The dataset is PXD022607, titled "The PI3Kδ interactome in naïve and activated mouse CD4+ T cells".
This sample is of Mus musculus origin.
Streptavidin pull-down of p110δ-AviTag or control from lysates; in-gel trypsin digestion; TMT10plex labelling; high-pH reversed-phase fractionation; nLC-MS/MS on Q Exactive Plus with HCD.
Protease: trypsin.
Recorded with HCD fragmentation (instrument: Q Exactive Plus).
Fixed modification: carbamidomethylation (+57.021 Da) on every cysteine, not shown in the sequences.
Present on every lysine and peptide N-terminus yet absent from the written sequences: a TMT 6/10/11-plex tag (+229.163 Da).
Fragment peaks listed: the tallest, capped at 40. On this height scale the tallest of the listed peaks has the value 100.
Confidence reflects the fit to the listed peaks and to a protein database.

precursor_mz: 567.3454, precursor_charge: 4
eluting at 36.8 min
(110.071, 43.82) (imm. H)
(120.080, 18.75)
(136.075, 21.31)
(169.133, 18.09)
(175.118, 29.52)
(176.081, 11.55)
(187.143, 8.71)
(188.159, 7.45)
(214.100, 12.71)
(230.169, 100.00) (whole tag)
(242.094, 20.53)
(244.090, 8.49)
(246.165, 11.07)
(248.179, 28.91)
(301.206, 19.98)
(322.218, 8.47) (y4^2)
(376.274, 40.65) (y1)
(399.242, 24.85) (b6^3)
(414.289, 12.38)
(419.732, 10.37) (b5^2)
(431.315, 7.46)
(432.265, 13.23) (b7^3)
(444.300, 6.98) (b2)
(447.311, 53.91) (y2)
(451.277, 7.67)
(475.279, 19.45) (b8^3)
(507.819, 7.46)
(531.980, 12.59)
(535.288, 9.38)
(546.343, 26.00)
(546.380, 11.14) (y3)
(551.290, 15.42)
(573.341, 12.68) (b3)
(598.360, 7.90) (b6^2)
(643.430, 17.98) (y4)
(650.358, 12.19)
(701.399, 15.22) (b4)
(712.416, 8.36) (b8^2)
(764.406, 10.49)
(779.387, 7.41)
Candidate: TLEQHKVELSPVAK
Confidence: almost certain
Alternatives: nothing close
Mods: only the fixed ones; Molecular formula: C94[13C]12H179N22[15N]3O28; Calculated mass: 2265.3665 Da; Share of listed intensity explained: 53%; Order taken from the database: T1-L2, L9-S10